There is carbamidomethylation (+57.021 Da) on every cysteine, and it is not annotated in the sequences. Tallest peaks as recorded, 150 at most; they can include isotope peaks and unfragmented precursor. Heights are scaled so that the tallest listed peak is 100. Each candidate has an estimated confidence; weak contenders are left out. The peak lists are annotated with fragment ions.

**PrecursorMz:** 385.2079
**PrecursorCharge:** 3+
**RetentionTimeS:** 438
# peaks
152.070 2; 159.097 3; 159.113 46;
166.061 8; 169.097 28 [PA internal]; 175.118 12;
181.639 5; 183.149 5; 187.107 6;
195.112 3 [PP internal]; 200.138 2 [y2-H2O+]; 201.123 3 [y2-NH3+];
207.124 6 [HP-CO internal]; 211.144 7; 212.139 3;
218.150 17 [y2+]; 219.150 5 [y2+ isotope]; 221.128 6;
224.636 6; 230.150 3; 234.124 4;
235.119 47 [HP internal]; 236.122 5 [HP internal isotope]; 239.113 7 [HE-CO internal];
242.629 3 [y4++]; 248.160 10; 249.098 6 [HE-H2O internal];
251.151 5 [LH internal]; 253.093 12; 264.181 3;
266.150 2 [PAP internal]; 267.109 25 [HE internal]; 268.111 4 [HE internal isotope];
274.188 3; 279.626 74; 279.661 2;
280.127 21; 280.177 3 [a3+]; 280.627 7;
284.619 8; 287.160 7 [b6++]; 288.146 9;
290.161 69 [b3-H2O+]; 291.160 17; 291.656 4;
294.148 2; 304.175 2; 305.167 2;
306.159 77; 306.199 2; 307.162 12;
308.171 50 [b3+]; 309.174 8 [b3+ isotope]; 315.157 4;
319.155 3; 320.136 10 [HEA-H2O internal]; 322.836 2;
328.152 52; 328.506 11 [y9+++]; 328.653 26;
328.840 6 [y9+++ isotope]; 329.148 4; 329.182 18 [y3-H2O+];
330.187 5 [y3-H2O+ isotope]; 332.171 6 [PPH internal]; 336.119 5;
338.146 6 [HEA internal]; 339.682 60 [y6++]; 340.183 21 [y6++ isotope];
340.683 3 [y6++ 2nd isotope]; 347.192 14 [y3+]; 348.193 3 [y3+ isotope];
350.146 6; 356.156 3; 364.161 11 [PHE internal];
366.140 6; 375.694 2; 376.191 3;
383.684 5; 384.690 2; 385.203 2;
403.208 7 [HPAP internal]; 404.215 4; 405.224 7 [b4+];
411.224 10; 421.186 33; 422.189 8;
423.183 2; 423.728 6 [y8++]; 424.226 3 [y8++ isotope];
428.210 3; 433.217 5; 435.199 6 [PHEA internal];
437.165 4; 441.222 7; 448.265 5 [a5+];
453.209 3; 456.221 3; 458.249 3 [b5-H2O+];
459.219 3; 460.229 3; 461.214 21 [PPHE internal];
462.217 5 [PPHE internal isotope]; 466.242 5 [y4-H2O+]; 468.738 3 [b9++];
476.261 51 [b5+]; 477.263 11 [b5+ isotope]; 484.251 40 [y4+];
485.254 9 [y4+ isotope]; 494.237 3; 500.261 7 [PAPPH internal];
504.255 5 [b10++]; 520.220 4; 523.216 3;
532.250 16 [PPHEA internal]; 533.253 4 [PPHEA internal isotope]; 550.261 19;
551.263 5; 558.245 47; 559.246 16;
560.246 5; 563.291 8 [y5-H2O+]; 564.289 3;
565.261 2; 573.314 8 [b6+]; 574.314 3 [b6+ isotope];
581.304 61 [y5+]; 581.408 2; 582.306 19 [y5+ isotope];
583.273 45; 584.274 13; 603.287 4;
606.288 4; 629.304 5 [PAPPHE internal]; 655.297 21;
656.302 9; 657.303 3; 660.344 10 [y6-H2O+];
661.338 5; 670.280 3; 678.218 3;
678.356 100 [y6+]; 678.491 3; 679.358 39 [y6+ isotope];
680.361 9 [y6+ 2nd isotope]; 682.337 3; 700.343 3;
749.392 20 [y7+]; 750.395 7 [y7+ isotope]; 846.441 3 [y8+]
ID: GLHPAPPHEAK
Estimated confidence: 0.99
Share of listed intensity explained: 54%
Bonds covered: 9 of 10
Protein: Carboxypeptidase S (CPS1, P27614)
Order not shown by the fragments: G1-L2

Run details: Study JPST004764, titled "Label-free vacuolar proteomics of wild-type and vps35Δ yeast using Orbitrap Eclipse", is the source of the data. Sample: Saccharomyces cerevisiae. The sample: strain: BY4741; material: isolated vacuoles; genotype: vps35 deletion; time: stationary phase. Enzyme: trypsin. The fragmentation method was HCD, and the measurements were made on Orbitrap Eclipse.